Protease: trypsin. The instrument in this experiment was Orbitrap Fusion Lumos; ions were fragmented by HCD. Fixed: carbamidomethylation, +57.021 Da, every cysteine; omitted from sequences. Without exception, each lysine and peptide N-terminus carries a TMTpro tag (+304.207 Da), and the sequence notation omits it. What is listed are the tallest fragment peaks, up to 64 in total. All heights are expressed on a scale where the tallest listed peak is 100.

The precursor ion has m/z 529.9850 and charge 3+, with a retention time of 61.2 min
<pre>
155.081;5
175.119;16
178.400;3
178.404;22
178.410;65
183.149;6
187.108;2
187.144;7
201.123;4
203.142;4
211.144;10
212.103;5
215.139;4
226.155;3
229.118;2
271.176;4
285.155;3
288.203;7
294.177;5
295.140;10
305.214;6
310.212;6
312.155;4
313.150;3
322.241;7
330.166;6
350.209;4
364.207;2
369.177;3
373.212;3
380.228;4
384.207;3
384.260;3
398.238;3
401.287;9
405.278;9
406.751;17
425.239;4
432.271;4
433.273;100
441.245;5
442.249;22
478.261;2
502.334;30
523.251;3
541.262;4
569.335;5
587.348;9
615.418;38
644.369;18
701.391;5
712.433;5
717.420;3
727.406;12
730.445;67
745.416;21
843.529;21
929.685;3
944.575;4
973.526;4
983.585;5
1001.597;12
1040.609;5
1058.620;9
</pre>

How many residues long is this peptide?
It has 12 residues.

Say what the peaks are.
y1	175.12
y2	288.20
y3	401.29
y4	502.33
y5	615.42
y6	730.45
y7	843.53
y8	944.58
y9	1001.60
y10	1058.62
b1	433.27
b3	587.35
b4	644.37
b5	745.42
b7	973.53
y2-NH3	271.18
y3-NH3	384.26
y6-H2O	712.43
y9-H2O	983.59
y10-H2O	1040.61
b3-H2O	569.34
b5-H2O	727.41
a1	405.28
a5	717.42
int(PG)	155.08
int(TL-CO)	187.14
int(LD-CO)	201.12
int(PGG)	212.10
int(TL)	215.14
int(LD)	229.12
int(TLD-H2O)	312.16
int(PGGT)	313.15
int(TLD)	330.17
int(PGGTLD)	541.26
tag ion	305.21

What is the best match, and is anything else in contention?
QPGGTLDLTLIR [secure, 99%]

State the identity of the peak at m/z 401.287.
m/z 401.287 is identified as y3, representing the last 3 residues (LIR), charge 1+.

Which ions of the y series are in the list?
y1, y2, y3, y4, y5, y6, y7, y8, y9 and y10.